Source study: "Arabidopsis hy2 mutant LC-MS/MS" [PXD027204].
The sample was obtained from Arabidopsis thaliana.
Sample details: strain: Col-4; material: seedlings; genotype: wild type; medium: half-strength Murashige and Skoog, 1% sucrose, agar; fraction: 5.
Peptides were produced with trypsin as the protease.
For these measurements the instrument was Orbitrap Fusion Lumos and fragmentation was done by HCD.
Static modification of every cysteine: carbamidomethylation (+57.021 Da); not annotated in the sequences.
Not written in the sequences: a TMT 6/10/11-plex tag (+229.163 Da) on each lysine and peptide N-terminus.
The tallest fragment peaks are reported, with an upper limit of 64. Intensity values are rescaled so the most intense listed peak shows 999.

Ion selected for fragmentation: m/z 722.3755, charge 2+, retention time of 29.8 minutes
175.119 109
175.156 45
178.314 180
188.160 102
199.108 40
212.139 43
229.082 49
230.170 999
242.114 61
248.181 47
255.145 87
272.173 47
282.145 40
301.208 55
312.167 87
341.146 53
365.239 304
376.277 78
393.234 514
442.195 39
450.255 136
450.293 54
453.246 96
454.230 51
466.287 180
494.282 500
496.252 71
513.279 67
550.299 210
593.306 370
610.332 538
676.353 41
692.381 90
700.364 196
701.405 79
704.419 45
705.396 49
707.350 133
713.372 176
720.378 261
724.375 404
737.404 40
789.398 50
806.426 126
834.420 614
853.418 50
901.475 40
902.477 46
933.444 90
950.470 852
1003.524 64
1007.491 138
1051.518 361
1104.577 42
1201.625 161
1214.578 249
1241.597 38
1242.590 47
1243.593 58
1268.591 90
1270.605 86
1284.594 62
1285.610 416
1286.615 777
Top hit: YTPENPPSGPR
How sure: high, 99%
Mods: only the fixed ones | Intensity explained: 65% | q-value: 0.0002 | Neutral mass: 1442.736 Da | Residues whose order the peaks leave open: P7-G9
Fragment annotation: y1+ (175.119) | int TP (199.108) | tag ion (230.170) | int PSG (242.114) | y2-NH3+ (255.145) | y2+ (272.173) | int PPS (282.145) | y3-NH3+ (312.167) | int PEN (341.146) | a1+ (365.239) | b1+ (393.234) | int TPEN (442.195) | a2+ (466.287) | b2+ (494.282) | y5-NH3+ (496.252) | y5+ (513.279) | y6-NH3+ (593.306) | y6+ (610.332) | a4+ (692.381) | y7-NH3+ (707.350) | p-H2O++ (713.372) | b4+ (720.378) | y7+ (724.375) | a5+ (806.426) | b5+ (834.420) | y8+ (853.418) | y9-NH3+ (933.444) | y9+ (950.470) | y10+ (1051.518)